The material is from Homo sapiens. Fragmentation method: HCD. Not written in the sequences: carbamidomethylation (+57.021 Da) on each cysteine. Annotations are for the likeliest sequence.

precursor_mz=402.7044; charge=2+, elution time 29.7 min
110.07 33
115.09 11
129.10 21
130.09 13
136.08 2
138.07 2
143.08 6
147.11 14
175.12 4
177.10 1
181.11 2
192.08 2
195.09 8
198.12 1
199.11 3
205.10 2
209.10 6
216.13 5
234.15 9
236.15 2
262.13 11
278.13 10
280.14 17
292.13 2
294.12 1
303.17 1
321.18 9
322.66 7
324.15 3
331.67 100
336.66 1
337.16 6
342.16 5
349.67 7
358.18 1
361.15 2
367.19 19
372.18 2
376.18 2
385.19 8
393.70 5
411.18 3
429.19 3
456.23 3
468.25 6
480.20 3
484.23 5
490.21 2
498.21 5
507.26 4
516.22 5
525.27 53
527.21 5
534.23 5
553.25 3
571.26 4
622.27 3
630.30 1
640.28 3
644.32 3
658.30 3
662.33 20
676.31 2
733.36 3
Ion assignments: imm H at 110.07 | a2 at 115.09 | y1-H2O at 129.10 | y1-NH3 at 130.09 | b2 at 143.08 | y1 at 147.11 | internal-GF-CO at 177.10 | internal-AH-CO at 181.11 | internal-HG at 195.09 | internal-GF at 205.10 | internal-AH at 209.10 | y2-H2O at 216.13 | y2 at 234.15 | b3-H2O at 262.13 | b3 at 280.14 | internal-GFS at 292.13 | y3-H2O at 303.17 | y3 at 321.18 | y6-H2O^2+ at 322.66 | y6^2+ at 331.67 | b4 at 337.16 | internal-HGF at 342.16 | y7-H2O^2+ at 358.18 | y7^2+ at 367.19 | precursor-H2O^2+ at 393.70 | internal-HGFS at 429.19 | a5 at 456.23 | y4 at 468.25 | b5 at 484.23 | y5-H2O at 507.26 | y5 at 525.27 | b6-H2O at 553.25 | b6 at 571.26 | a7 at 630.30 | b7-H2O at 640.28 | y6-H2O at 644.32 | b7 at 658.30 | y6 at 662.33 | y7 at 733.36
Matches:
1. AAHGFSSK | 0.99
Modifications: none
Elemental formula: C35H53N11O11
Bonds covered: 7 of 7
Protein match: UDP-GalNAc:beta-1,3-N-acetylgalactosaminyltransferase 1 (B3GALNT1, O75752)
Protein's organism: Homo sapiens
Residues whose order the peaks leave open: none